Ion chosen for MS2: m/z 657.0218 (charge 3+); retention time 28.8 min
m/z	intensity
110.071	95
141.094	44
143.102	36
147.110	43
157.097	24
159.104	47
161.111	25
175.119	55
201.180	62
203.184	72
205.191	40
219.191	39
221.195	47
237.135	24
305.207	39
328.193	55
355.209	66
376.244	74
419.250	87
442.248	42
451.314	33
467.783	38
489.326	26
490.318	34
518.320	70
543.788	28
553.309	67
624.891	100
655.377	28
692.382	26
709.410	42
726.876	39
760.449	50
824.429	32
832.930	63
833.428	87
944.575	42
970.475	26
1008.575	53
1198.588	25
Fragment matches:
ion	m/z
imm(H)	110.071
y1	175.119
b3++	328.193
y6++	355.209
b1	419.250
b5++	442.248
a2	490.318
b2	518.320
y9++	543.788
y5	553.309
b3	655.377
y6-NH3	692.382
y6	709.410
y7	824.429
y8-NH3	970.475
y10-NH3	1198.588
Interpretation: [iTRAQ8plex]-NVHVEVYDRPSPPR [99%]
Chemical formula: C80[13C]7H137N26[15N]O25 | Precursor error: -2.5 ppm | Backbone bonds with an ion: 8 of 13

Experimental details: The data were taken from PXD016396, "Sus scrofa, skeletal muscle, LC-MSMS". Taxon: Sus scrofa domesticus. Sample details: run type: fraction series; strain: Duroc x Landrace x Large White crossbred; material: longissimus dorsi skeletal muscle; multiplexed diets: control (1.31% lysine), lysine deficiency (0.83% lysine), lysine rescue, pooled reference; fraction: 14. Protein cleavage by trypsin. Instrument: Orbitrap Fusion, HCD.